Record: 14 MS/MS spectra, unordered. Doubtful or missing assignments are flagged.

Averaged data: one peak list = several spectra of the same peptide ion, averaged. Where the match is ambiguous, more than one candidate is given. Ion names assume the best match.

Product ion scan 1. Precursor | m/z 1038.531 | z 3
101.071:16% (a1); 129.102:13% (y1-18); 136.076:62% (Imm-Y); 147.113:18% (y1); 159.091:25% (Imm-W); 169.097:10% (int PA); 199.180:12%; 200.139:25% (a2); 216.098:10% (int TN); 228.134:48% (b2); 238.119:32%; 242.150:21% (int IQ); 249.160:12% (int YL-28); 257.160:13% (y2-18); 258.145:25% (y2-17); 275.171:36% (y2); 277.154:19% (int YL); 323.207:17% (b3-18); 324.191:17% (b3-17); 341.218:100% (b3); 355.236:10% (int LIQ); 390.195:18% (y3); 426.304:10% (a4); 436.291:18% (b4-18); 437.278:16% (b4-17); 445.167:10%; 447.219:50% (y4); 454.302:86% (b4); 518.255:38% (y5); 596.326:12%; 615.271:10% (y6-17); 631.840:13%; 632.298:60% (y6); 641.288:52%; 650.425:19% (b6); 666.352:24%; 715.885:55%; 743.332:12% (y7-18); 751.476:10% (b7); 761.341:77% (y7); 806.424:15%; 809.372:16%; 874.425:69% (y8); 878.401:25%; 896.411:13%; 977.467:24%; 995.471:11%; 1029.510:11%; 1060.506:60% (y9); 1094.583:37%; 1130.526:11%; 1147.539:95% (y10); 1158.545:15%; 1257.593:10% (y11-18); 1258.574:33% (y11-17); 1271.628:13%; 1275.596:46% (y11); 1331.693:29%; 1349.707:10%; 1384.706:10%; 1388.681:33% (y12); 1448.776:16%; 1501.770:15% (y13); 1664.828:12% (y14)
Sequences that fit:
1) QVLLPVTNN[Deamidated]DPASVYLIQSWIENAGDQK (possible)
2) QVLLPVTN[Deamidated]NDPASVYLIQSWIENAGDQK (possible)

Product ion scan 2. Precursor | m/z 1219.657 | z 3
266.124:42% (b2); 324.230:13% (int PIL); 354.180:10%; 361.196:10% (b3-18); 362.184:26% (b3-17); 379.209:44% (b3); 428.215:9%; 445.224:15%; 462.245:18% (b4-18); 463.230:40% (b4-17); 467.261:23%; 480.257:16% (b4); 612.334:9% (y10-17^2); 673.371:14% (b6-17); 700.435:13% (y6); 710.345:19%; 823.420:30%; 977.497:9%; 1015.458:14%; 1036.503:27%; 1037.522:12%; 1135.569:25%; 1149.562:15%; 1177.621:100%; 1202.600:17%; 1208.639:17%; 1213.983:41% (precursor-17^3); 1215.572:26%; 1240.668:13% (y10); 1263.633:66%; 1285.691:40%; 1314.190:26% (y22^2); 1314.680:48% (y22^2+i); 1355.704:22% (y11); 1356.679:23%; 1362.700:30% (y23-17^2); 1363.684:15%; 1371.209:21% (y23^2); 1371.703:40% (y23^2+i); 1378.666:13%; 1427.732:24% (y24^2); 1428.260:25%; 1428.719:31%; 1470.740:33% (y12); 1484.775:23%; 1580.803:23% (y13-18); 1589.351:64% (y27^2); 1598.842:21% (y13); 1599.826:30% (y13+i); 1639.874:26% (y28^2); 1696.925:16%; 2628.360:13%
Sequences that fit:
1) QHITPILINPDTDLVQFLKDDYTYLAVEIIR (probable)
Explained intensity: 53% | Bonds covered: 11 of 30

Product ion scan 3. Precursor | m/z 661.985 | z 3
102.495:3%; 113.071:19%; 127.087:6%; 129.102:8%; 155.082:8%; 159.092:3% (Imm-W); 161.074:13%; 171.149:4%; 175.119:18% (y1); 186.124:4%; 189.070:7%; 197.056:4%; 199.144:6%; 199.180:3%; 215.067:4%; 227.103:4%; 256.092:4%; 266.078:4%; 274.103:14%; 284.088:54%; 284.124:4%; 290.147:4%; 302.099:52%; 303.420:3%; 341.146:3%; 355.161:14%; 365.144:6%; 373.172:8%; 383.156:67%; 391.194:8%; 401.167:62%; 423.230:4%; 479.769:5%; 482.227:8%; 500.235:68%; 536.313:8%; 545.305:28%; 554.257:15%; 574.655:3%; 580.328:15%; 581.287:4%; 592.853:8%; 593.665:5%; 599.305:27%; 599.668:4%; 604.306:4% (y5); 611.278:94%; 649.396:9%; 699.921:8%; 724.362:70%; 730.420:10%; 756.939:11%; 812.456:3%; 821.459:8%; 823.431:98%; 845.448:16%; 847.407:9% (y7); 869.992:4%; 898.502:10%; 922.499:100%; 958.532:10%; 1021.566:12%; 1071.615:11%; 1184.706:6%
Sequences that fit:
1) QGTYATLDSSLGWQATER (possible)

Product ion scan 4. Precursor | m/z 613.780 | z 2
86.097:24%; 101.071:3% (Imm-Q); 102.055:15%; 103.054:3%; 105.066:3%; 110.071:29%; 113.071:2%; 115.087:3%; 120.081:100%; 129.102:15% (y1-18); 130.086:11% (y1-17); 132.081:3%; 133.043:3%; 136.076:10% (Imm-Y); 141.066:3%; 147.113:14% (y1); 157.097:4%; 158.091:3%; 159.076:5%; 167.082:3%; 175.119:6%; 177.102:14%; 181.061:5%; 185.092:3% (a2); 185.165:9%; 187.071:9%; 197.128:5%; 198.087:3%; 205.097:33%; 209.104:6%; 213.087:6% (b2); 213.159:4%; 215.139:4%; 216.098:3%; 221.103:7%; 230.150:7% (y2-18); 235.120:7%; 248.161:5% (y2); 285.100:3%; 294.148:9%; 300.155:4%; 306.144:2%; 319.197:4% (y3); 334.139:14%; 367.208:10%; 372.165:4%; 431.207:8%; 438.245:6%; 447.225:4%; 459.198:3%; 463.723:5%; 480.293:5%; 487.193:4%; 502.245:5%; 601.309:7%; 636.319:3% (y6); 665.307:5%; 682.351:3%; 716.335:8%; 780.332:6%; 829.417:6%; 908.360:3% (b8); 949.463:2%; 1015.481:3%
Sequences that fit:
1) PN[Deamidated]SQYTTDATK (probable)
Explained intensity: 16% | Bonds covered: 5 of 10
Likely interfering peptide: FGELDYAHM[Oxidation]K (2+, m/z 613.78): b2 205.10, y2 294.15, b3 334.14, y3 431.21, b4 447.23, y4 502.25, y5 665.31, y6 780.33

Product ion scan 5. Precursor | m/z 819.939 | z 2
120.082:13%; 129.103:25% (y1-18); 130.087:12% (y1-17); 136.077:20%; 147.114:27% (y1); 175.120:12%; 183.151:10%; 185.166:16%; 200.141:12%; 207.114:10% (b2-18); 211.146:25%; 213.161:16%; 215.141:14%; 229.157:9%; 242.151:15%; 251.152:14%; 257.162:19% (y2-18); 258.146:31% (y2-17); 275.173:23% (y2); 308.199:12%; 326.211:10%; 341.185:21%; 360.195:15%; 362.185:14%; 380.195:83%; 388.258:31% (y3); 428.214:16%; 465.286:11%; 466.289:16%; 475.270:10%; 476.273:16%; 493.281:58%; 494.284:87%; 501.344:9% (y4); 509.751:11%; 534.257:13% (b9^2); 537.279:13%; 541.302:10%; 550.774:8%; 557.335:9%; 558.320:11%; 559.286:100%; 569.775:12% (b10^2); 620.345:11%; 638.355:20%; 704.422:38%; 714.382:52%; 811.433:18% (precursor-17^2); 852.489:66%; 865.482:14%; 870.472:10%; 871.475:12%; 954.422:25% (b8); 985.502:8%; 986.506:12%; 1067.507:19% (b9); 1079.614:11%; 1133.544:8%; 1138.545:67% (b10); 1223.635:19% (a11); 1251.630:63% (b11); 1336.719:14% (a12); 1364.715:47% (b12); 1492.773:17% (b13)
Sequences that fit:
1) Q[Gln->pyro-Glu]LAERDEELAILQK (probable)
Explained intensity: 34% | Bonds covered: 6 of 13

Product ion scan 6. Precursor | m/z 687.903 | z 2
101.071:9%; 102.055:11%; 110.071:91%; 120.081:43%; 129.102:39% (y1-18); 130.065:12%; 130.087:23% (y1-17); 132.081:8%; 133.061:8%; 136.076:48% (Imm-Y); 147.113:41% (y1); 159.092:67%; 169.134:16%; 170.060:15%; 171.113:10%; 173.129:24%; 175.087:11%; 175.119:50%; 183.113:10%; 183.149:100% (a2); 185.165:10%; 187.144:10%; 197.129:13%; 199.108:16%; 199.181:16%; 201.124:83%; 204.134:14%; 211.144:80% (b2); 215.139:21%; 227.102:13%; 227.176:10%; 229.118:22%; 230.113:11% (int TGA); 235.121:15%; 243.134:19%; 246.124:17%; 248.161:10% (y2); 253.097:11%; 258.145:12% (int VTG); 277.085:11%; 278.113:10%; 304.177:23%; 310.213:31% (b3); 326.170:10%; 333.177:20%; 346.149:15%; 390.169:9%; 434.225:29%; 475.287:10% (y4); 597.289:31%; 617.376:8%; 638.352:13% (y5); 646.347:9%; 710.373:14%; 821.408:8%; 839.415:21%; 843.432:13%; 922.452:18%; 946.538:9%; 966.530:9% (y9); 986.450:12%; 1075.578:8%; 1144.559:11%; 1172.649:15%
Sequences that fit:
1) PIVVTGAVYNLTK (confident)
Explained intensity: 30% | Bonds covered: 7 of 12

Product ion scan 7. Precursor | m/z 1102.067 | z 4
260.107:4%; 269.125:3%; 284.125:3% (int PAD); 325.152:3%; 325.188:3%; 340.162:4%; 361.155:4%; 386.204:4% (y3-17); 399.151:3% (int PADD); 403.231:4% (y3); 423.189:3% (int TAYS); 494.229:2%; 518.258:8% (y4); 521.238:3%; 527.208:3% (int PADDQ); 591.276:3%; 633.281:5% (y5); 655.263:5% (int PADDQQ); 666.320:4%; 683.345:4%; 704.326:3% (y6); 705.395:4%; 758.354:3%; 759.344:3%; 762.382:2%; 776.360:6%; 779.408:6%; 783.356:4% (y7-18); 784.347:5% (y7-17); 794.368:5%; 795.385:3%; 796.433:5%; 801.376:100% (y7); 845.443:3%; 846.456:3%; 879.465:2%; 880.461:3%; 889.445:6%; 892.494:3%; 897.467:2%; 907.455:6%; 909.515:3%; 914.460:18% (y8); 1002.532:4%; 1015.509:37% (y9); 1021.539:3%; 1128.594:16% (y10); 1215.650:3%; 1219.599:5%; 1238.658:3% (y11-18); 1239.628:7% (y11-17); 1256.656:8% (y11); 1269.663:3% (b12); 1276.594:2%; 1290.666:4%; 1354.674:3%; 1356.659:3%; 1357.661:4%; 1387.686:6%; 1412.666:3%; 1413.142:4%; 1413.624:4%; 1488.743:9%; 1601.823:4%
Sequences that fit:
1) QQLDSIISAKGQTAYSSVILGN[Deamidated]VGN[Deamidated]QLLTM[Oxidation]QITLPADDQQK (probable)
Explained intensity: 59% | Bonds covered: 10 of 40

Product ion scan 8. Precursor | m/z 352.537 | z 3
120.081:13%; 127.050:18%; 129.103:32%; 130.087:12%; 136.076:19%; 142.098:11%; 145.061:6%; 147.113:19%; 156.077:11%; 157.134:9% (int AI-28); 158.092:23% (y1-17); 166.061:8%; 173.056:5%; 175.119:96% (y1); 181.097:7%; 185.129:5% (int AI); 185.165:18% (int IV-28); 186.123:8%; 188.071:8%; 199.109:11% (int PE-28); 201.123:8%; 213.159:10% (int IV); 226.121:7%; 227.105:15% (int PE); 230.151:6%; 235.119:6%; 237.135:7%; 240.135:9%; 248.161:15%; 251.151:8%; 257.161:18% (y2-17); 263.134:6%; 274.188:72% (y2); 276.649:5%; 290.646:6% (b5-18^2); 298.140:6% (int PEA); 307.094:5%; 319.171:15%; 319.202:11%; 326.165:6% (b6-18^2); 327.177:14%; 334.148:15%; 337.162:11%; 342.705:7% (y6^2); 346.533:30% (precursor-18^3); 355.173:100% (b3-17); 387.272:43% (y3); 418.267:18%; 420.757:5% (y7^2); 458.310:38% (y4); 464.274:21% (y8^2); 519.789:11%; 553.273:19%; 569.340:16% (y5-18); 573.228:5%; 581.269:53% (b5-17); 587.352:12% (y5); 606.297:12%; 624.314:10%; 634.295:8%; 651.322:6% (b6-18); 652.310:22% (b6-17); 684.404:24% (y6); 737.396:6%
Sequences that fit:
1) QSRPEAIVR (confident)
Explained intensity: 62% | Bonds covered: 8 of 8

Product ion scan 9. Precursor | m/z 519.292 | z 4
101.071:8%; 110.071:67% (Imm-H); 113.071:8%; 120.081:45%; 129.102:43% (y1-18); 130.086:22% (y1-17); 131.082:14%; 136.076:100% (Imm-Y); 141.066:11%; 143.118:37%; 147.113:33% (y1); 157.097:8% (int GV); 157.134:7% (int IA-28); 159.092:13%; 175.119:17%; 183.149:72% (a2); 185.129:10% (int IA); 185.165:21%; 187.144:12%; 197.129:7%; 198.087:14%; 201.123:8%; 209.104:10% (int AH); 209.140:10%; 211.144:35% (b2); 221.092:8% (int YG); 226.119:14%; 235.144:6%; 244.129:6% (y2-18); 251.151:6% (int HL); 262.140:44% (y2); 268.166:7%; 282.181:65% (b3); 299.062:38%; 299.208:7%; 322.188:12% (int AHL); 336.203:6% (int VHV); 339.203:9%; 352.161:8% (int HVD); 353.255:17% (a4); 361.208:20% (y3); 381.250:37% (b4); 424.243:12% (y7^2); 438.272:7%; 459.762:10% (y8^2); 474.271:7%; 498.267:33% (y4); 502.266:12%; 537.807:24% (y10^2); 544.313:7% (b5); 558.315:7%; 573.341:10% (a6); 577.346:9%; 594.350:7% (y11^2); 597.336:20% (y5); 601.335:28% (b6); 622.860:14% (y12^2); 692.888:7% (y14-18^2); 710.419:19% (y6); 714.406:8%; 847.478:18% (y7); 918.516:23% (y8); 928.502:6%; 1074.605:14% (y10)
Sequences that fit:
1) PIAVYGAGTGLGVAHLVHVDK (confident)
Explained intensity: 71% | Bonds covered: 16 of 20

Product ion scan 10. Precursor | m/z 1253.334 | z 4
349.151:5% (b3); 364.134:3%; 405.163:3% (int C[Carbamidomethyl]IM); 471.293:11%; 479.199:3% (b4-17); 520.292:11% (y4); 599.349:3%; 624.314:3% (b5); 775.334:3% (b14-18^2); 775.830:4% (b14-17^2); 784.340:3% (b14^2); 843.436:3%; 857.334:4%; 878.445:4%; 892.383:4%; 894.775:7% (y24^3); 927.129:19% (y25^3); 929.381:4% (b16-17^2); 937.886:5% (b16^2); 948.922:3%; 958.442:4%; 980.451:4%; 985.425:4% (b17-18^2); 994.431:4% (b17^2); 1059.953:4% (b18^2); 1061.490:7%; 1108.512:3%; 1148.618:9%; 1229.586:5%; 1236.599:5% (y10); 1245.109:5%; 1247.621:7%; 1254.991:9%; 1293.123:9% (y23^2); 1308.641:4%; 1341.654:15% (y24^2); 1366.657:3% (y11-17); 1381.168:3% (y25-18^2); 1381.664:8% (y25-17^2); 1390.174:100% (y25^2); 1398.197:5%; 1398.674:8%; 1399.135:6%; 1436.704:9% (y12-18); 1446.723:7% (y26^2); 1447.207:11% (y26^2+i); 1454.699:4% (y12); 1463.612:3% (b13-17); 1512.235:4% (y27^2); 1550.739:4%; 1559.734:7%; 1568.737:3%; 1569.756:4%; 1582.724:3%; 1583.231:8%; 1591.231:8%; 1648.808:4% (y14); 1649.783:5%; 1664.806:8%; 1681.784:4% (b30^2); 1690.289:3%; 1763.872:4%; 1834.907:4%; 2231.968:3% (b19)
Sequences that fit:
1) QGYFKPNGDESQESFC[Carbamidomethyl]IMIPPPNVTGSLHMGHAFQQTIMDTMIR (probable)
Explained intensity: 62% | Bonds covered: 13 of 43

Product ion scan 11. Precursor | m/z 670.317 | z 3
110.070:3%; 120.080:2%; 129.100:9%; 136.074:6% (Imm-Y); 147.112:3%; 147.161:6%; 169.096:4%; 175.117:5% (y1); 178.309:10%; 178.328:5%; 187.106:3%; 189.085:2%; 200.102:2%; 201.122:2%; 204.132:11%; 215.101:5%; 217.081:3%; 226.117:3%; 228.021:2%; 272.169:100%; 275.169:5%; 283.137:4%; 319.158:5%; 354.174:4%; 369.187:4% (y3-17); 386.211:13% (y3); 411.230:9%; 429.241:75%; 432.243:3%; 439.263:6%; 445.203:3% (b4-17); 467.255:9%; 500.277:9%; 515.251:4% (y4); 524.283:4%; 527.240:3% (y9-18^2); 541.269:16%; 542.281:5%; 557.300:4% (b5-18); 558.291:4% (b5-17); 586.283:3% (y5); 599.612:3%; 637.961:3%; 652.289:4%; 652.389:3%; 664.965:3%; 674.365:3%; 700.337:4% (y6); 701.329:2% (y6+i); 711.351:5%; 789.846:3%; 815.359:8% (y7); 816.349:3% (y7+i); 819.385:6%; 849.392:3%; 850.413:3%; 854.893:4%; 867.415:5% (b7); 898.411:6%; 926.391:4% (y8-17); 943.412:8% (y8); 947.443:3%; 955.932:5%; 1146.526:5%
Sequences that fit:
1) QLYGLYEAQQDNAEPNR (confident)
Explained intensity: 18% | Bonds covered: 8 of 16

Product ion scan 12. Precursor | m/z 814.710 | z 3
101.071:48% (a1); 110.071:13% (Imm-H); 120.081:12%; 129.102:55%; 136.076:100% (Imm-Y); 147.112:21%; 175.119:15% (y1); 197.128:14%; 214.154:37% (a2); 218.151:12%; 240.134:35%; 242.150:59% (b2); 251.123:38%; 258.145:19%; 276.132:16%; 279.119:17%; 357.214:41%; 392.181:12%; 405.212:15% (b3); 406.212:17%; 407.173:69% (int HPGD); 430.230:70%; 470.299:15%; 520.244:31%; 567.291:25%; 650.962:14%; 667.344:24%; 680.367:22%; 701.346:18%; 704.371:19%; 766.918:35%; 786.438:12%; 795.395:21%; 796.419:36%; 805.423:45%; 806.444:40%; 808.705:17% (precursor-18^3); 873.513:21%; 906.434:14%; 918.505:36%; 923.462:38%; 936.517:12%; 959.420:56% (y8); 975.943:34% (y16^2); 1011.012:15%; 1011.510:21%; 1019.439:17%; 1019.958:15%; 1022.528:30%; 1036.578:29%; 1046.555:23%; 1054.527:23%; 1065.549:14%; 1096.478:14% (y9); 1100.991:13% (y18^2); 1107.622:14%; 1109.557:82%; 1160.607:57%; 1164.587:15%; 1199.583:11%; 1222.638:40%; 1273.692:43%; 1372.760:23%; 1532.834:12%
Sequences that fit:
1) QLYSPQEMQQLHPGDEEAWR (probable)
Explained intensity: 27% | Bonds covered: 6 of 19

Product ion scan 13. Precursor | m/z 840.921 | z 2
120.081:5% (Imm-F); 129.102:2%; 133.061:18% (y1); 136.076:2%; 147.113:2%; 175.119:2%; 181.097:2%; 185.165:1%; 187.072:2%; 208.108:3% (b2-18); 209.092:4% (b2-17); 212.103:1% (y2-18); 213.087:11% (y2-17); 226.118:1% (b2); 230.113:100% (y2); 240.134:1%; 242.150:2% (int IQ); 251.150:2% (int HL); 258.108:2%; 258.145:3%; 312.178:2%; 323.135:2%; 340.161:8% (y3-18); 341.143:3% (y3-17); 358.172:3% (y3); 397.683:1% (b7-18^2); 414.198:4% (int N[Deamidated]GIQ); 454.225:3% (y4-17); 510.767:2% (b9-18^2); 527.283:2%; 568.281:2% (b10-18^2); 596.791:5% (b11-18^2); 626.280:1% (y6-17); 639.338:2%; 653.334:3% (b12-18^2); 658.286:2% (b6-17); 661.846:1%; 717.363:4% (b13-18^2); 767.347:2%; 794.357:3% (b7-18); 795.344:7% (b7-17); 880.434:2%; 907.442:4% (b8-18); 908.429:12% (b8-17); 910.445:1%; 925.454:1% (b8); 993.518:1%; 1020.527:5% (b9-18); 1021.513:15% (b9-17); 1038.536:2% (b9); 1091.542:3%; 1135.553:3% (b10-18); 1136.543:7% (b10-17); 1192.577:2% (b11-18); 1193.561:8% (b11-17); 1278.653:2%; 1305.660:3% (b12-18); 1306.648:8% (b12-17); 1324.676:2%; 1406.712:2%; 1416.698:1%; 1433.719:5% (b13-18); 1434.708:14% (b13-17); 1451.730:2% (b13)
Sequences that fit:
1) QPFSNTHLIN[Deamidated]GIQPN (probable)
Explained intensity: 87% | Bonds covered: 6 of 14

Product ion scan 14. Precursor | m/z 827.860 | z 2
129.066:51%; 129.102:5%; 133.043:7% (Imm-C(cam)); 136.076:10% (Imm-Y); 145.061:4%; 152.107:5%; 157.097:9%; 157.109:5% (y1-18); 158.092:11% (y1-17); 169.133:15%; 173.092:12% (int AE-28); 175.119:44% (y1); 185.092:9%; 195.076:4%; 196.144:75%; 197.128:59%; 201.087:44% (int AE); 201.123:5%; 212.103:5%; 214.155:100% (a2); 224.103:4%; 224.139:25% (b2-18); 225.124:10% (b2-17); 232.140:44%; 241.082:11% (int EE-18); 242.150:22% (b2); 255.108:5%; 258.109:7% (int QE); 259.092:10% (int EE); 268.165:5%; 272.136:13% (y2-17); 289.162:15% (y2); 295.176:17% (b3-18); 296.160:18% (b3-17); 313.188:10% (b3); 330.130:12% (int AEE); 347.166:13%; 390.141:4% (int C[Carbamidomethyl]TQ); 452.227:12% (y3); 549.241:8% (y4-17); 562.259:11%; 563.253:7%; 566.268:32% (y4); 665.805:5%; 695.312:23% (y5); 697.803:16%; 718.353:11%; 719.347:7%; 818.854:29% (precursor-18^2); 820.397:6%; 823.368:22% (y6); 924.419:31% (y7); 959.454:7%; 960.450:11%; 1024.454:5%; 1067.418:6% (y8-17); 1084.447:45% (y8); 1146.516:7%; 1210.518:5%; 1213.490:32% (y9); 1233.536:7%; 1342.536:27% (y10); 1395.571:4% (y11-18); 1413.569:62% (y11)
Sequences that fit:
1) QIAEEC[Carbamidomethyl]TQENYNR (confident)
Explained intensity: 64% | Bonds covered: 11 of 12

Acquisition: Taxonomy: Escherichia coli. Fragmentation by HCD.